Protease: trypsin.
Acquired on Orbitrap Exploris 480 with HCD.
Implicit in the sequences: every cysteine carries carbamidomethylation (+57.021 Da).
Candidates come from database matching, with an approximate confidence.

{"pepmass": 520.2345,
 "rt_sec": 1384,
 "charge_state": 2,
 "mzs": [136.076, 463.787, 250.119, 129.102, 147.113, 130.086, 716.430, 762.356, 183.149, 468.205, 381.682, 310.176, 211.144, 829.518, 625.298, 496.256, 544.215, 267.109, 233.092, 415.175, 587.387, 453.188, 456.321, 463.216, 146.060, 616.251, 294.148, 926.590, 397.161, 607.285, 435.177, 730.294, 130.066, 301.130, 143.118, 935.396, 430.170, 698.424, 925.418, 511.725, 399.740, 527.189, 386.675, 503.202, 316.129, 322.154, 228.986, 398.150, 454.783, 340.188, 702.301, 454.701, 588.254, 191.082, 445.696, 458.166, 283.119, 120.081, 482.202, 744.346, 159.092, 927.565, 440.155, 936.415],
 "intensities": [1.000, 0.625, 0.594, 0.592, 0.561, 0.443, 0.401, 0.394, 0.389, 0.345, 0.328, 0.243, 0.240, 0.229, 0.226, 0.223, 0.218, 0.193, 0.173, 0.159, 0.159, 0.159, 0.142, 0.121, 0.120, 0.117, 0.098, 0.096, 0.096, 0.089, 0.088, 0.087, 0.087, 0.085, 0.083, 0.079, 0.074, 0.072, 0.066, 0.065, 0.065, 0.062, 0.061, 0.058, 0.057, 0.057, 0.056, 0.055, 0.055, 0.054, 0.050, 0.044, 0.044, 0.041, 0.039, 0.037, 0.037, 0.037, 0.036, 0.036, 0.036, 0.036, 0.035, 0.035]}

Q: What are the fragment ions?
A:
- 129.102: y1-H2O
- 130.086: y1-NH3
- 136.076: imm Y
- 147.113: y1
- 159.092: imm W
- 250.119: a2
- 267.109: internal HE
- 301.130: internal YH
- 310.176: y2
- 316.129: internal EW
- 381.682: y5++
- 397.161: b3-H2O
- 398.150: b3-NH3
- 415.175: b3
- 430.170: internal YHE
- 435.177: internal HEW-H2O
- 453.188: internal HEW
- 454.701: y6-NH3++
- 463.216: y6++
- 496.256: y3
- 511.725: precursor-NH3++
- 527.189: b4-NH3
- 544.215: b4
- 607.285: y4-H2O
- 616.251: internal YHEW
- 625.298: y4
- 702.301: a5
- 730.294: b5
- 744.346: y5-H2O
- 762.356: y5
- 925.418: y6

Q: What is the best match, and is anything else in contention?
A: NYHEWYK 0.99

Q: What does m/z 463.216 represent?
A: The peak at m/z 463.216 comes from y6++, that is, the last 6 residues (YHEWYK), charge 2+.

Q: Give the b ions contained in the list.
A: b3, b4 and b5.